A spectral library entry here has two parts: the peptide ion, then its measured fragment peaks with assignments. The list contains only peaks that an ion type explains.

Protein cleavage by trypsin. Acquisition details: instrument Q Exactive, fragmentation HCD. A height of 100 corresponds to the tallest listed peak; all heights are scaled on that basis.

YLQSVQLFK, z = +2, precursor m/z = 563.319
120.081:11 "imm. F"
129.102:14 "y1-H2O"
130.086:7 "y1-NH3"
136.076:100 "imm. Y"
147.113:15 "y1"
249.159:52 "a2"
277.155:7 "b2"
294.181:10 "y2"
315.166:11 "internal-QSV"
407.264:7 "y3"
416.239:6 "y7-H2O^2"
428.250:4 "internal-LQSV"
518.300:5 "y4-NH3"
535.325:5 "y4"
634.394:6 "y5"
721.424:17 "y6"
831.471:5 "y7-H2O"
832.460:19 "b7"
849.489:17 "y7"
962.567:4 "y8"
How sure: high

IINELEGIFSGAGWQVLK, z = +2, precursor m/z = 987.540
120.081:34 "imm. F"
129.102:32 "y1-H2O"
130.086:9 "y1-NH3"
147.113:18 "y1"
159.091:10 "imm. W"
199.181:52 "a2"
200.139:11 "internal-IN-CO"
216.097:13 "internal-SGA"
226.082:19 "internal-NE-H2O"
227.175:36 "b2"
228.134:23 "internal-IN"
243.134:15 "internal-EL"
244.092:70 "internal-NE"
260.197:21 "y2"
300.155:12 "internal-LEG"
339.167:18 "internal-INE-H2O"
341.218:44 "b3"
357.177:85 "internal-INE"
359.265:19 "y3"
372.168:17 "internal-GWQ"
442.266:15 "a4"
453.236:18 "b4-NH3"
470.258:70 "b4"
486.218:22 "internal-NELE"
487.325:27 "y4"
555.353:8 "a5"
583.349:10 "b5"
673.406:13 "y5"
712.386:10 "b6"
730.430:28 "y6"
752.384:15 "b7-NH3"
769.409:21 "b7"
801.464:13 "y7"
858.483:42 "y8"
945.516:52 "y9"
1092.586:100 "y10"
1205.673:16 "y11"
1262.692:64 "y12"
1373.730:10 "y13-H2O"
1391.733:40 "y13"
1504.804:15 "y14"
How sure: high